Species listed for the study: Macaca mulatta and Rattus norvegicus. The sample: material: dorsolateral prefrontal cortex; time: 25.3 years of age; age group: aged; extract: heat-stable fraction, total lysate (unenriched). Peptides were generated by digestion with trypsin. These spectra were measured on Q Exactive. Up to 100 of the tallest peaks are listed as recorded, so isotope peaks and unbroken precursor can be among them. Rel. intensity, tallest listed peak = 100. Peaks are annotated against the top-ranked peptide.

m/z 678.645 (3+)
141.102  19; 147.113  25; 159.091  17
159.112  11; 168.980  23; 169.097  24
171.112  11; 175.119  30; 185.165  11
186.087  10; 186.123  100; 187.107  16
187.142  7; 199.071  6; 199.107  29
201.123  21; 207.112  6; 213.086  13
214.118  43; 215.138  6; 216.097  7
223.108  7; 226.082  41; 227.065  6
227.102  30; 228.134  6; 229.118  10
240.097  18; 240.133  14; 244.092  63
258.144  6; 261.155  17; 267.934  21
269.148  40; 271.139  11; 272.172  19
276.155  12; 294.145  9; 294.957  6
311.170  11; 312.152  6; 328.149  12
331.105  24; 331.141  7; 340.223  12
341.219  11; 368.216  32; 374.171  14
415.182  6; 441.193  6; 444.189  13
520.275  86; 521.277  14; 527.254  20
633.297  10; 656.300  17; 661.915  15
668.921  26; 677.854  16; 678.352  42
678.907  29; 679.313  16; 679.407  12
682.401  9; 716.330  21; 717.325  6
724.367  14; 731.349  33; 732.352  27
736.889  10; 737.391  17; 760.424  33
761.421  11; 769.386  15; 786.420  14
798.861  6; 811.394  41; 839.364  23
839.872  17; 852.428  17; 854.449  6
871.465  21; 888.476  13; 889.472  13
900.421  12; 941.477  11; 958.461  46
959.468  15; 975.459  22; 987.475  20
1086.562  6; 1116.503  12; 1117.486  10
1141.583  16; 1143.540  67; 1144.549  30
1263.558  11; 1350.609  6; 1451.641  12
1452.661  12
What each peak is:
- 147.113: y_1
- 261.155: y_2
- 527.254: y_4
- 656.300: y_5
- 769.386: y_6
- 900.421: y_7
- 1116.503: y_9
- 1263.558: y_10
- 1350.609: y_11
- 1451.641: y_12
- 839.364: y_14++
- 244.092: b_2
- 226.082: b_2-H2O
- 227.065: b_2-NH3
- 1117.486: b_10-NH3
- 216.097: a_2
- 839.872: y_14++ M+1
Leading candidate: ENLPETSFESMIEHENK 99%
Elemental formula: C86H132N22O33S
Theoretical neutral mass: 2032.9048 Da
Explained intensity: 16%
Bond coverage: 12 of 16
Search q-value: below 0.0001
Measured neutral mass: 2032.913 Da
Likely interfering peptide: NVGQFSGFPFEK, 2+, precursor 678.83. Ions: b_2 214.118, b_3 271.139, y_2 276.155, y_4 520.275, b_6 633.297, y_6 724.367, y_7 811.394, y_8 958.461, y_10 1143.540